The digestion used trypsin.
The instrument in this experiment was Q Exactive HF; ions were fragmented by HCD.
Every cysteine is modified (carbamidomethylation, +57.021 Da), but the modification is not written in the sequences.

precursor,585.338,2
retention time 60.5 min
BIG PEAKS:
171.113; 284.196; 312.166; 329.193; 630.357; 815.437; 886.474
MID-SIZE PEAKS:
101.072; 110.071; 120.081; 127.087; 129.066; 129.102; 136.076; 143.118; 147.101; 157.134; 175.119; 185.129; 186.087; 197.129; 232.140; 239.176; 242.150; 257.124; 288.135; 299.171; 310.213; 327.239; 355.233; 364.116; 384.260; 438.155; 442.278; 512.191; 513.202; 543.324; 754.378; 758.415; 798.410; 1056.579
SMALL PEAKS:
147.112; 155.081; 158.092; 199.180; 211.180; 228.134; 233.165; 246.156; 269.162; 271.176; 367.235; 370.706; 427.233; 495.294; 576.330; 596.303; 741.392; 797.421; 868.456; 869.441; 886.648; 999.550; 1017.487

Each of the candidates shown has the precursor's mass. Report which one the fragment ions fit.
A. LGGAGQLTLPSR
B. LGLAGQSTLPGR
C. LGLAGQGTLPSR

Result: B, LGLAGQSTLPGR.

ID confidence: 0.99
Annotated peaks:
- 175.119: y1
- 232.140: y2
- 329.193: y3
- 442.278: y4
- 543.324: y5
- 630.357: y6
- 758.415: y7
- 815.437: y8
- 886.474: y9
- 999.550: y10
- 1056.579: y11
- 171.113: b2
- 284.196: b3
- 355.233: b4
- 158.092: y1-NH3
- 312.166: y3-NH3
- 741.392: y7-NH3
- 370.706: y7-H2O++
- 797.421: y8-H2O
- 798.410: y8-NH3
- 868.456: y9-H2O
- 869.441: y9-NH3
- 143.118: a2
- 327.239: a4
- 576.330: prec-H2O++
- 127.087: int PG-CO
- 129.066: int AG
- 155.081: int PG
- 157.134: int LA-CO
- 185.129: int LA
- 186.087: int GQ
- 242.150: int GLA
- 257.124: int AGQ
- 299.171: int GLAG
- 101.072: Q immonium